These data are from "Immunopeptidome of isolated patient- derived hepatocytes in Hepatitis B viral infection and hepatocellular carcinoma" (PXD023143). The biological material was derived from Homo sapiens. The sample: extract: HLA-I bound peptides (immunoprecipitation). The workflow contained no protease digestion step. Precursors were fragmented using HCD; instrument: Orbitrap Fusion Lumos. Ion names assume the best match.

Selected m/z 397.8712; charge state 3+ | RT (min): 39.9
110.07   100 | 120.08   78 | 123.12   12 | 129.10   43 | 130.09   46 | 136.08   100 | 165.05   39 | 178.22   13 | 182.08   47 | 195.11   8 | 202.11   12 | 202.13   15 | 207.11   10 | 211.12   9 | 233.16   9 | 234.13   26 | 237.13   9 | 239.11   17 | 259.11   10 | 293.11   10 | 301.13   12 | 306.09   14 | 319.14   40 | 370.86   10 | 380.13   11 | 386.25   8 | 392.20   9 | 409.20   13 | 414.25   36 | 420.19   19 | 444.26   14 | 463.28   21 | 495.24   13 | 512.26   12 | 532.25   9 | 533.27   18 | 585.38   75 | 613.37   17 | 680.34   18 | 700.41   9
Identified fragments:
182.08 y1
319.14 y2
420.19 y3
533.27 y4
680.34 y5
409.20 y6 2+
532.25 y8 2+
512.26 b4
301.13 y2-H2O
259.11 b2-NH3
495.24 b4-NH3
392.20 precursor-NH3 3+
211.12 internal TH-CO
237.13 internal VH
239.11 internal TH
110.07 immonium H
120.08 immonium F
136.08 immonium Y
Putative peptide: KM[+15.9949]VHFLTHY
Reliability: 99%
Calculated mass: 1190.5907 Da
Explained intensity: 54%
Backbone bonds with an ion: 7 of 8
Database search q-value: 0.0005
Source protein: PAT complex subunit CCDC47 (CCDC47, Q96A33)
Residues: 316-324
Protein's organism: Homo sapiens
Residues whose order the peaks leave open: M2-V3